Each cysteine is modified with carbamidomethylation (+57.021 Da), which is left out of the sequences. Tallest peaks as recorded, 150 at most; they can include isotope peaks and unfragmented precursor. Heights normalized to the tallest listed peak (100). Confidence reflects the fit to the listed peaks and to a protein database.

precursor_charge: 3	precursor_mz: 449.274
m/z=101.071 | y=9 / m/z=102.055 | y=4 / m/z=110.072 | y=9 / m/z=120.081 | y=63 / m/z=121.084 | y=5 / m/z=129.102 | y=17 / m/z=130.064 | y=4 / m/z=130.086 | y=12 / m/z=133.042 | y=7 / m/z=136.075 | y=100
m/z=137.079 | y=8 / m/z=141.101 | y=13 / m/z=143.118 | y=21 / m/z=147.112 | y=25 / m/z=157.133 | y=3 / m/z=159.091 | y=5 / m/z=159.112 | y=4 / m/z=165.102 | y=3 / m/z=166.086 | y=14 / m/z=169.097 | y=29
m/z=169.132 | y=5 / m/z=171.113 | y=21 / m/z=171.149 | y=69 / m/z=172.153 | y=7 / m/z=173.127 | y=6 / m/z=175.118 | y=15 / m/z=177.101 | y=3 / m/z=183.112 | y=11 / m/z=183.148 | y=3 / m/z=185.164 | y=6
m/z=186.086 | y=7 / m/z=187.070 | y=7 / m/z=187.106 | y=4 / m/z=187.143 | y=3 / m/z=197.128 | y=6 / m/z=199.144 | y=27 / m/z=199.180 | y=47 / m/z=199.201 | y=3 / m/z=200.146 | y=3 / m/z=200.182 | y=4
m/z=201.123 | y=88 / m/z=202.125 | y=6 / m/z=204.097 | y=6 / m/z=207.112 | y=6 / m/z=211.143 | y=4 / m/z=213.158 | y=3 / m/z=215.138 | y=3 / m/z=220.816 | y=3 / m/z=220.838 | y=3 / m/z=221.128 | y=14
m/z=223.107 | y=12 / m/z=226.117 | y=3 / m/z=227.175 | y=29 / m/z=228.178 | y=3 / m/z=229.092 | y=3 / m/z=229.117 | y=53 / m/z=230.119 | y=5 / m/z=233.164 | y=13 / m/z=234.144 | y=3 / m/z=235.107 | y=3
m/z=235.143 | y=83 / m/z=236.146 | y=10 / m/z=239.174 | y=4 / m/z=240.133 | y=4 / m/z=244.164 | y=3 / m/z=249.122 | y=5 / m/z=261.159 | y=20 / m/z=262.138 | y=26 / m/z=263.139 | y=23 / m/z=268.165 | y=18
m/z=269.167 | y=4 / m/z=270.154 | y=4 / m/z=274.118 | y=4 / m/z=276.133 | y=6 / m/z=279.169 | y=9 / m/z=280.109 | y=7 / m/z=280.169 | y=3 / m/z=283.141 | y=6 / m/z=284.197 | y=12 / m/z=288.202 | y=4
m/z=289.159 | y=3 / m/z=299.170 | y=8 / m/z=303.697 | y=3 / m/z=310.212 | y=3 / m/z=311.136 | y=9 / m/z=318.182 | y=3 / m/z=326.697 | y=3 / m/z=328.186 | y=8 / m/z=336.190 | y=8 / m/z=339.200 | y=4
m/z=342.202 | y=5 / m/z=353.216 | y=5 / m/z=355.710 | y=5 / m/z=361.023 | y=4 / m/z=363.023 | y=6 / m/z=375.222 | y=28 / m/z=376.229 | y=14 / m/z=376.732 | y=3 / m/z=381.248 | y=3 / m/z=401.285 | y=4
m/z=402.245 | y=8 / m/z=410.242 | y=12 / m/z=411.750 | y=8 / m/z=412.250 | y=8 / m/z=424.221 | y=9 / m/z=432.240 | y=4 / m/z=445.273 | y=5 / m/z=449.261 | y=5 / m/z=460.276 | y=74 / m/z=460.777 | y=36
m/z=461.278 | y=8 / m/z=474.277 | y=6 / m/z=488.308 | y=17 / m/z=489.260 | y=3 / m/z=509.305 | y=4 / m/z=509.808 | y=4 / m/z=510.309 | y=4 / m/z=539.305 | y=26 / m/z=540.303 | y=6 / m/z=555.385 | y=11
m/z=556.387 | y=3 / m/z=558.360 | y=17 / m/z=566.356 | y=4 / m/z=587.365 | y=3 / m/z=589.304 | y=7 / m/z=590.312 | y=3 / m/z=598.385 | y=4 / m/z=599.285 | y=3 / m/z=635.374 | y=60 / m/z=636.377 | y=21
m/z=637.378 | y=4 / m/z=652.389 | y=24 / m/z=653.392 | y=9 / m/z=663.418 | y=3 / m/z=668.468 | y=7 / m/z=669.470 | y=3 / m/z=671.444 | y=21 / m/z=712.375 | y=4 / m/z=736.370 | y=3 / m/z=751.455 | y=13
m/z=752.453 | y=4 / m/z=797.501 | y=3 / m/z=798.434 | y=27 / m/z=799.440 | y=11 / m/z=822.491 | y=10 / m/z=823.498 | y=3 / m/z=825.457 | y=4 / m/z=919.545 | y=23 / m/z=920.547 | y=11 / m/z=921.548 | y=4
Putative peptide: VVEVPAVIHLNR (prob. 90%)
Explained intensity: 26%
Identified fragments:
460.276	y8^2+
171.149	a2
460.777	y8^2+ M+1
199.144	b2
539.305	y4
652.389	y5
919.545	y8
268.165	internal VPA
175.118	y1
751.455	y6
284.197	internal AVI
920.547	y8 M+1
822.491	y7
110.072	imm H
653.392	y5 M+1
412.250	y7^2+ M+1
461.278	y8^2+ M+2
328.186	b3
411.750	y7^2+
402.245	y3
172.153	a2 M+1
540.303	y4 M+1
270.154	y4^2+
102.055	imm E
509.808	y9^2+
752.453	y6 M+1
921.548	y8 M+2
510.309	y9^2+ M+1
269.167	internal VPA M+1
289.159	y2
326.697	y5^2+
823.498	y7 M+1
318.182	y5-17^2+
381.248	internal PAVI
200.146	b2 M+1

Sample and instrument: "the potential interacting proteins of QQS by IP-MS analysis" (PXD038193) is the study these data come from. The origin of the sample is Arabidopsis thaliana. Sample details: material: anthers; time: flower stage 12-15; genotype: QQS overexpression (35S:QQS-Flag); extract: anti-FLAG immunoprecipitation. Digestion protease: trypsin. Measured on LTQ (HCD).